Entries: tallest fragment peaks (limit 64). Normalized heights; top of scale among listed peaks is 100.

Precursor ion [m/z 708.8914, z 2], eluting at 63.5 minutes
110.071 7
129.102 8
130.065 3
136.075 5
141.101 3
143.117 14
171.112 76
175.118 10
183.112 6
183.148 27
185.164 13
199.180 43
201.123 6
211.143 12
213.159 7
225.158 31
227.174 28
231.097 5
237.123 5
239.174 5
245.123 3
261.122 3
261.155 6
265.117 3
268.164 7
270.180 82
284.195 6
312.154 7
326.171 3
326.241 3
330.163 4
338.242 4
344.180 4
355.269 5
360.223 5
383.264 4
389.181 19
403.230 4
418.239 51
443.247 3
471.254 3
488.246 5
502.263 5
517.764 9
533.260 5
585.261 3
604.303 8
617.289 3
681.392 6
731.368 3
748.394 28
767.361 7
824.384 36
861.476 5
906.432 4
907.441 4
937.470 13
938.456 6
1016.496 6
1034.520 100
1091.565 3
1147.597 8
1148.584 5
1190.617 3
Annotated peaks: 136.08: imm. Y | 143.12: a2 | 171.11: b2 | 175.12: y1 | 183.15: int LP-CO | 185.16: int VL-CO | 211.14: int LP | 213.16: int VL | 245.12: y2-NH3 | 268.16: int PIG | 270.18: b3 | 284.20: int AVL | 355.27: a4 | 383.26: b4 | 418.24: y4 | 502.26: int PIGYA | 517.76: y10++ | 533.26: y5 | 604.30: y6 | 617.29: int PIGYAD | 767.36: y7 | 824.38: y8 | 937.47: y9 | 1034.52: y10 | 1147.60: y11
Putative peptide: VAVLPIGYADGVSR
Match confidence: firm, 99%
Calculated monoisotopic mass: 1415.7773 Da | Error: -6.4 ppm | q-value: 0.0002 | Taxon: Nitrospira moscoviensis | Measured neutral mass: 1415.768 Da | Residues the ladder does not order: V1-A2, G11-S13

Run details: Sample from Nitrospira moscoviensis. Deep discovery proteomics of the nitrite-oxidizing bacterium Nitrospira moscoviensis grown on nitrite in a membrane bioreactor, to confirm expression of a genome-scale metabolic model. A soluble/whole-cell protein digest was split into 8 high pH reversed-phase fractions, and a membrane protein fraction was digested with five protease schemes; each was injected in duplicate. Experimental condition: run type: fraction series; strain: M-1; genome: NZ_CP011801.1; material: cells; medium: NOB mineral salts medium with nitrite; setting: membrane bioreactor, steady state; extract: soluble protein fraction, high pH reversed-phase fractionated; fraction: high pH fraction 5. Proteolysis was carried out with trypsin. The spectra were recorded on Q Exactive.